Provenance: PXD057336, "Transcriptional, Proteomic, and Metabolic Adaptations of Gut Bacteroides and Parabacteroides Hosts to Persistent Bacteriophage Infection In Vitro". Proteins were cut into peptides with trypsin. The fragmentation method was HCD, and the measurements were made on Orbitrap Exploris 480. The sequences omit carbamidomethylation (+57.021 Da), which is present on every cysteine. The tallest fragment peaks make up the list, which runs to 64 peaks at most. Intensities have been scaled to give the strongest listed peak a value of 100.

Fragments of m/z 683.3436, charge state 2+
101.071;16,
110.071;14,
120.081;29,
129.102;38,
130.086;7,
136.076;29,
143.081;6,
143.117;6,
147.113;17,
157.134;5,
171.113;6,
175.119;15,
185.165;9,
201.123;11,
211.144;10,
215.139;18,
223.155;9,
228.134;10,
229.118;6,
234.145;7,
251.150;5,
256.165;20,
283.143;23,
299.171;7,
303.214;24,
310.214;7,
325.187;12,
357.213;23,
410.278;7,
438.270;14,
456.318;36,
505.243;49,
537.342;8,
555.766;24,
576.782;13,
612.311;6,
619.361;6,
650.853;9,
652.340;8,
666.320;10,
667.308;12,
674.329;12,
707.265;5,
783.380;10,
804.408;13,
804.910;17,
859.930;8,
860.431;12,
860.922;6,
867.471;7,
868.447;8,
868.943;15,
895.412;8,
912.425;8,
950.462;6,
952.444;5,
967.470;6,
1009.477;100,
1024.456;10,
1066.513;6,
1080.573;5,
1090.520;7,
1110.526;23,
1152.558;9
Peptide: AAITPEMSFDKR
Chance of being right: 0.99
Error: -2.3 ppm; Explained intensity: 41%; Cleavages seen: 8 of 11; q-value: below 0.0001; Stretches of unproven order: S8-D10
Peaks accounted for:
- 175.119: y1
- 303.214: y2
- 652.340: y5
- 783.380: y6
- 912.425: y7
- 1009.477: y8
- 505.243: y8^2+
- 1110.526: y9
- 555.766: y9^2+
- 612.311: y10^2+
- 143.081: b2
- 256.165: b3
- 357.213: b4
- 215.139: internal-IT
- 707.265: internal-PEMSFD
- 120.081: immonium F